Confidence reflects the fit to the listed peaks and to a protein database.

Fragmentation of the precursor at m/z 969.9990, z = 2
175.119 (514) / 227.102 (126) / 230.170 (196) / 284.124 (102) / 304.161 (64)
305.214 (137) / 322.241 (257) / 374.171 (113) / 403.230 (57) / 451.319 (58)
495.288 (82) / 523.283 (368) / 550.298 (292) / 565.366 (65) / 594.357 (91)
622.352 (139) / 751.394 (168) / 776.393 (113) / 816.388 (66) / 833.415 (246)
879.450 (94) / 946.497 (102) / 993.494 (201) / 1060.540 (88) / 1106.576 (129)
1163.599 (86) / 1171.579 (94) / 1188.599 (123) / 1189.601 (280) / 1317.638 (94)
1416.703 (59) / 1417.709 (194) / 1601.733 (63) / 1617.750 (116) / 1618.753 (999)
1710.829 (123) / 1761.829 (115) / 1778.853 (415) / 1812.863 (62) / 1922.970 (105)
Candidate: (+304.21)-W(+31.99)VEQNLGPEFVER - 0.90
Modified residues: a TMTpro tag on the N-terminus and dioxidation on W1
Elemental formula: C81[13C]7H132N20[15N]2O27
Error: +1.4 ppm
Intensity explained: 55%
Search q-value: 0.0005
From protein: 5'(3')-deoxyribonucleotidase, cytosolic type (Nt5c, Q9JM14)
Taxon: Mus musculus
Neutral mass: 1937.983 Da
Assignments:
ion	m/z
y1	175.119
internal-PE	227.102
internal-GPE	284.124
y2	304.161
cleaved tag	305.214
internal-PEF	374.171
y3	403.230
a1	495.288
b1	523.283
y4	550.298
a2	594.357
b2	622.352
b3	751.394
y6	776.393
y7-NH3	816.388
y7	833.415
b4	879.450
y8	946.497
b5	993.494
y9	1060.540
b6	1106.576
b7	1163.599
y10-NH3	1171.579
y10	1188.599
y11	1317.638
y12	1416.703

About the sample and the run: The origin of the sample is Mus musculus. Recorded for this sample: strain: C57BL/6J; genotype: wild type; mixed in run: ages 6, 15, 24 and 30 months. Proteins were cut into peptides with trypsin. The experiment used Orbitrap Fusion Lumos as its mass spectrometer.